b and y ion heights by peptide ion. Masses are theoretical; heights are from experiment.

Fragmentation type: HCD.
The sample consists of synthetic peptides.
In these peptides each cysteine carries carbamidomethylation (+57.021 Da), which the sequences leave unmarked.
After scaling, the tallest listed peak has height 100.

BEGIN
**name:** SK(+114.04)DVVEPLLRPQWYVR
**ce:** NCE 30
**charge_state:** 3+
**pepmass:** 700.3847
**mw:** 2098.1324
mass/charge	rel. int.	annotation
175.119	3	y1
312.169	2	y4++
330.177	8	b2
445.204	7	b3
544.273	4	b4
643.341	2	b5
664.385	29	y10++
728.907	19	y11++
772.384	2	b6
778.441	43	y12++
827.975	30	y13++
848.441	3	y6
885.489	100	y14++
END

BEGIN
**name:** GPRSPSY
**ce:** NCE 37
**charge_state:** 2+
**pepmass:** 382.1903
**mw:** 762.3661
mass/charge	rel. int.	annotation
155.081	10	b2
182.081	75	y1
199.611	8	b4++
248.137	31	b5++
269.113	4	y2
291.653	3	b6++
311.183	59	b3
398.215	100	b4
495.267	3	b5
582.299	45	b6
609.299	12	y5
END

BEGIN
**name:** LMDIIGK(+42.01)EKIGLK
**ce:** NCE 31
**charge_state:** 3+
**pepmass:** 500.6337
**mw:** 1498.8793
mass/charge	rel. int.	annotation
147.113	14	y1
245.132	15	b2
260.197	4	y2
317.218	13	y3
360.159	33	b3
429.276	6	y7++
430.302	8	y4
457.787	38	y8++
473.243	4	b4
514.329	78	y9++
558.397	9	y5
570.871	25	y10++
628.385	100	y11++
687.440	18	y6
693.905	55	y12++
857.545	9	y7
914.567	76	y8
1027.651	28	y9
1070.591	1	b9
1140.735	2	y10
1240.697	1	b11
1255.762	1	y11
END

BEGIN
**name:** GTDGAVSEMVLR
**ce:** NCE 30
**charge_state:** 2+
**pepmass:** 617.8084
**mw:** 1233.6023
mass/charge	rel. int.	annotation
159.076	7	b2
175.119	7	y1
274.103	5	b3
288.203	6	y2
331.125	4	b4
387.271	4	y3
402.162	11	b5
501.230	2	b6
518.312	12	y4
647.354	14	y5
734.387	100	y6
833.455	71	y7
904.492	14	y8
961.514	25	y9
1076.541	20	y10
END

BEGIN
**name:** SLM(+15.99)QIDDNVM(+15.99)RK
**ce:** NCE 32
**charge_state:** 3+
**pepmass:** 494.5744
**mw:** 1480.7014
mass/charge	rel. int.	annotation
147.113	40	y1
201.123	100	b2
225.628	4	y3++
275.163	15	y4++
303.214	28	y2
332.184	37	y5++
348.159	25	b3
389.697	49	y6++
447.211	61	y7++
450.249	60	y3
476.217	9	b4
503.753	78	y8++
549.318	30	y4
567.782	46	y9++
589.301	4	b5
641.300	82	y10++
663.361	40	y5
778.388	37	y6
893.415	88	y7
1006.499	46	y8
1134.557	4	y9
END

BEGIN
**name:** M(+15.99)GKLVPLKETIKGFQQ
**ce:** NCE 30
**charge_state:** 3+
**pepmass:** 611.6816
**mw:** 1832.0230
mass/charge	rel. int.	annotation
147.076	100	y1
205.064	7	b2
275.135	8	y2
321.686	17	b6++
333.159	17	b3
442.275	4	b8++
446.243	15	b4
479.225	5	y4
506.797	18	b9++
539.798	18	y9++
545.312	65	b5
557.320	18	b10++
607.320	20	y5
613.862	9	b11++
642.364	5	b6
644.867	19	y11++
677.910	5	b12++
694.401	6	y12++
706.421	3	b13++
720.404	15	y6
750.943	6	y13++
755.448	44	b7
779.955	8	b14++
814.990	3	y14++
821.452	29	y7
843.984	23	b15++
950.494	36	y8
1078.589	8	y9
END

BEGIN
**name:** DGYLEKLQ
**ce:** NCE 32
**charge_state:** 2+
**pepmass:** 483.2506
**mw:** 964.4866
mass/charge	rel. int.	annotation
147.076	29	y1
173.056	12	b2
260.160	34	y2
315.695	4	y5++
336.119	34	b3
388.255	48	y3
449.203	4	b4
517.298	88	y4
578.246	4	b5
630.382	100	y5
793.445	3	y6
819.425	5	b7
850.467	8	y7
END

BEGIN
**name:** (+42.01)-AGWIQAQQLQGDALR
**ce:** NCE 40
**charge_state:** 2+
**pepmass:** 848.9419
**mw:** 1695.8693
mass/charge	rel. int.	annotation
171.076	8	b2
175.119	65	y1
288.203	15	y2
357.156	100	b3
359.240	92	y3
470.240	17	b4
474.267	9	y4
531.289	37	y5
659.347	29	y6
669.336	7	b6
772.431	32	y7
900.490	24	y8
1028.548	23	y9
1099.585	53	y10
1227.644	42	y11
1340.728	15	y12
END

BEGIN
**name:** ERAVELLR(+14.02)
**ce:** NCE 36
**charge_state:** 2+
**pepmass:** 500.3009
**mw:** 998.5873
mass/charge	rel. int.	annotation
189.135	87	y1
286.151	19	b2
302.219	11	y2
357.188	2	b3
415.303	30	y3
435.780	100	y7++
456.257	5	b4
544.345	48	y4
585.299	46	b5
643.414	32	y5
698.383	48	b6
714.451	75	y6
811.467	31	b7
END

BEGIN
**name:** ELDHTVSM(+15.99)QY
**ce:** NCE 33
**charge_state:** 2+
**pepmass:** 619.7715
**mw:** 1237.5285
mass/charge	rel. int.	annotation
182.081	100	y1
243.134	6	b2
310.140	37	y2
391.688	16	b7++
457.175	8	y3
465.205	8	b8++
495.220	44	b4
544.207	5	y4
596.267	85	b5
695.336	87	b6
782.368	92	b7
929.403	58	b8
996.409	3	y8
1057.462	24	b9
END

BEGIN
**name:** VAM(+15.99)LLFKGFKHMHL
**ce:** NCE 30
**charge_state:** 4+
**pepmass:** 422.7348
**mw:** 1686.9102
mass/charge	rel. int.	annotation
132.102	36	y1
171.113	22	b2
269.134	14	y4++
269.161	75	y2
318.148	12	b3
400.201	22	y3
431.232	5	b4
435.226	17	y7++
457.597	4	y11+++
499.274	33	y8++
506.609	21	y12+++
530.288	21	y13+++
537.260	29	y4
572.808	86	y9++
629.350	96	y10++
665.355	12	y5
685.892	100	y11++
691.385	9	b6
759.410	8	y12++
812.424	4	y6
869.445	41	y7
997.540	14	y8
1144.608	10	y9
END

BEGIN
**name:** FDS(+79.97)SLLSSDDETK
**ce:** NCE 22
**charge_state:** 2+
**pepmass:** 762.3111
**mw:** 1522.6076
mass/charge	rel. int.	annotation
147.113	5	y1
248.160	7	y2
263.103	11	b2
430.101	7	b3
492.230	7	y4
607.257	6	y5
630.217	15	b5
694.289	37	y6
743.301	14	b6
781.321	100	y7
894.405	73	y8
1007.489	16	y9
1094.521	8	y10
1261.520	12	y11
1377.509	5	b12
END